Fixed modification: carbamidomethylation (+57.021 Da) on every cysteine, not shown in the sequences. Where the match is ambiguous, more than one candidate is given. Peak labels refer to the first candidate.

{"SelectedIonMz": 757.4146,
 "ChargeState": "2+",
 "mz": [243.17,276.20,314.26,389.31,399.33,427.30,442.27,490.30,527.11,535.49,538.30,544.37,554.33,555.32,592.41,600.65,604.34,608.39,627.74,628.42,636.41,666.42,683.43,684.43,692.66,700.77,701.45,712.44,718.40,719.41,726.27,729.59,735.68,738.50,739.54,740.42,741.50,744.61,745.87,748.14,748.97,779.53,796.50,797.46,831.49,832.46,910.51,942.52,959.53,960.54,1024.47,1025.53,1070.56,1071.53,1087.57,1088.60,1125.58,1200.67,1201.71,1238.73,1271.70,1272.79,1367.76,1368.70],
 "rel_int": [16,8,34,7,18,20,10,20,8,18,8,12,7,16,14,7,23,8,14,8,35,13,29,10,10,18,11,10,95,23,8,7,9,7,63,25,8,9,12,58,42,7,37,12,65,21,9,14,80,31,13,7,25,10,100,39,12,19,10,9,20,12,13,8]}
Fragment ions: 276.20 is y2; 389.31 is y3; 490.30 is y4; 604.34 is y5; 718.40 is y6; 831.49 is y7; 959.53 is y8; 1087.57 is y9; 544.37 is y9++; 1200.67 is y10; 1271.70 is y11; 636.41 is y11++; 243.17 is b2; 314.26 is b3; 427.30 is b4; 555.32 is b5; 683.43 is b6; 796.50 is b7; 910.51 is b8; 1024.47 is b9; 1125.58 is b10; 1238.73 is b11; 1367.76 is b12; 942.52 is y8-NH3; 1070.56 is y9-NH3; 535.49 is y9-H2O++; 538.30 is b5-NH3; 666.42 is b6-NH3; 779.53 is b7-NH3; 399.33 is a4; 748.14 is prec-H2O++; 684.43 is b6 M+1; 719.41 is y6 M+1; 797.46 is b7 M+1; 832.46 is y7 M+1; 960.54 is y8 M+1; 1025.53 is b9 M+1; 1071.53 is y9-NH3 M+1; 1088.60 is y9 M+1; 1201.71 is y10 M+1; 1272.79 is y11 M+1; 1368.70 is b12 M+1
Top candidate: IEAIQQINNTIEK
Confidence: 99%
PTMs: none
Precursor error: -0.1 ppm
Share of listed intensity explained: 77%
Bonds covered: 11 of 12
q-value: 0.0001
Observed mass: 1512.815 Da

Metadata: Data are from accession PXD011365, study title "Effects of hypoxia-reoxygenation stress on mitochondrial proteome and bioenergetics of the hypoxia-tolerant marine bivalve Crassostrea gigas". The biological source of the sample is Magallana gigas. Digested with trypsin. Fragment masses are of low resolution, good to about 0.5 m/z.